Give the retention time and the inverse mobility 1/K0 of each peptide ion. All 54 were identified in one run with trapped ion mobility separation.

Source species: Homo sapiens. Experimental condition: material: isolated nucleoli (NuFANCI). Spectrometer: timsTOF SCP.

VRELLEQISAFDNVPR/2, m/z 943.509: 44.5 min, 1/K0 1.174
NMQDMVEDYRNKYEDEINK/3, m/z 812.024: 36.6 min, 1/K0 0.984
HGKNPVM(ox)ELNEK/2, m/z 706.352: 13.5 min, 1/K0 0.953
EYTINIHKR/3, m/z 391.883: 16.0 min, 1/K0 0.702
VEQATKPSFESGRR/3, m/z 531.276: 12.8 min, 1/K0 0.796
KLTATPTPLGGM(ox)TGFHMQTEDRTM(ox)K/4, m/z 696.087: 28.3 min, 1/K0 0.951
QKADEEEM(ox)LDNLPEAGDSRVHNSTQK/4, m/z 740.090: 21.6 min, 1/K0 0.943
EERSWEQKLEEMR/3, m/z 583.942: 30.3 min, 1/K0 0.834
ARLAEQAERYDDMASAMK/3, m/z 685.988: 27.4 min, 1/K0 0.880
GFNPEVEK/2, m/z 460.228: 18.3 min, 1/K0 0.784
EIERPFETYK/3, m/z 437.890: 23.1 min, 1/K0 0.776
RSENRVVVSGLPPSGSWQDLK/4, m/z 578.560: 35.4 min, 1/K0 0.913
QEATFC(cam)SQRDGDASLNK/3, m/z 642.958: 16.7 min, 1/K0 0.872
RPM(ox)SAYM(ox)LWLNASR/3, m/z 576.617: 35.7 min, 1/K0 0.798
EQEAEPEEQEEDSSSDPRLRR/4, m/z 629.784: 14.5 min, 1/K0 0.854
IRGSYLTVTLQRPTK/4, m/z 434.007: 28.6 min, 1/K0 0.756
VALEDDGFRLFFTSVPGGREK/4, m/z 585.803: 49.3 min, 1/K0 0.866
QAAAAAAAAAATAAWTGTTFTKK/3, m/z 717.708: 42.5 min, 1/K0 1.077
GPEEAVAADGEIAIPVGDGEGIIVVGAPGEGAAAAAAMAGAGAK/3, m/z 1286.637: 57.0 min, 1/K0 1.423
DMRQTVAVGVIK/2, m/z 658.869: 29.3 min, 1/K0 0.966
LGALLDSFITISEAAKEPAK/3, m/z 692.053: 54.4 min, 1/K0 0.973
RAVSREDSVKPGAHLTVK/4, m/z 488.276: 13.7 min, 1/K0 0.827
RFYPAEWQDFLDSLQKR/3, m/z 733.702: 51.5 min, 1/K0 0.978
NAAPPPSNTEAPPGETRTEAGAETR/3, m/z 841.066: 15.5 min, 1/K0 0.942
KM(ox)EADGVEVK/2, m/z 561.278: 11.7 min, 1/K0 0.881
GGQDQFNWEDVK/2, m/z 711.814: 32.8 min, 1/K0 0.985
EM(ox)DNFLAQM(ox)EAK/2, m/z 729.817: 37.5 min, 1/K0 0.991
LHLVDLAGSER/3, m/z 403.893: 30.6 min, 1/K0 0.727
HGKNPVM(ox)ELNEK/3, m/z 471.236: 13.4 min, 1/K0 0.799
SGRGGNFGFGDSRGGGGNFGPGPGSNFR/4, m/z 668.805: 30.5 min, 1/K0 0.899
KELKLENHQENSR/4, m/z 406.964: 11.0 min, 1/K0 0.727
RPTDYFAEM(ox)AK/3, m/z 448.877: 20.1 min, 1/K0 0.738
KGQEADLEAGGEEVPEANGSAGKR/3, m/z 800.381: 18.4 min, 1/K0 1.033
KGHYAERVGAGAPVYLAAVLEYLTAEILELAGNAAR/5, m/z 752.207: 65.3 min, 1/K0 1.091
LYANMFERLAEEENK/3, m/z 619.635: 41.3 min, 1/K0 0.827
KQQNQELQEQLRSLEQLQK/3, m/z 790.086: 36.4 min, 1/K0 0.981
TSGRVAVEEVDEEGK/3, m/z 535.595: 16.8 min, 1/K0 0.796
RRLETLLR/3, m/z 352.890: 18.7 min, 1/K0 0.716
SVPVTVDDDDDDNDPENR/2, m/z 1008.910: 21.2 min, 1/K0 1.139
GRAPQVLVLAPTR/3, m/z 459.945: 31.4 min, 1/K0 0.790
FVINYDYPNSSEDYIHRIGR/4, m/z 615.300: 39.0 min, 1/K0 0.858
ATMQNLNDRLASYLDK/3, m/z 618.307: 41.1 min, 1/K0 0.826
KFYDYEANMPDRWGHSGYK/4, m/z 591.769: 29.8 min, 1/K0 0.831
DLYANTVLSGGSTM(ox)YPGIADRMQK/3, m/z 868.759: 44.1 min, 1/K0 1.065
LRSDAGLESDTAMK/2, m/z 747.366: 18.3 min, 1/K0 1.015
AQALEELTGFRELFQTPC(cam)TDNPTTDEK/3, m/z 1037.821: 52.6 min, 1/K0 1.054
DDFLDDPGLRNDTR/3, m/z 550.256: 31.3 min, 1/K0 0.801
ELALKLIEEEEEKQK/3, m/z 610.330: 35.5 min, 1/K0 0.867
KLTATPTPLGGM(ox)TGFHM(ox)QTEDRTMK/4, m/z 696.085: 28.3 min, 1/K0 0.951
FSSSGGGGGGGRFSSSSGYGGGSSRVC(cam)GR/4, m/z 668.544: 16.2 min, 1/K0 0.990
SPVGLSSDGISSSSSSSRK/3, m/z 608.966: 19.4 min, 1/K0 0.917
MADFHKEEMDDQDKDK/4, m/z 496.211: 13.8 min, 1/K0 0.773
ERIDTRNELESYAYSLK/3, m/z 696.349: 34.6 min, 1/K0 0.897
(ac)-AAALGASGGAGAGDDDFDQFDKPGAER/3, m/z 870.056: 38.4 min, 1/K0 1.084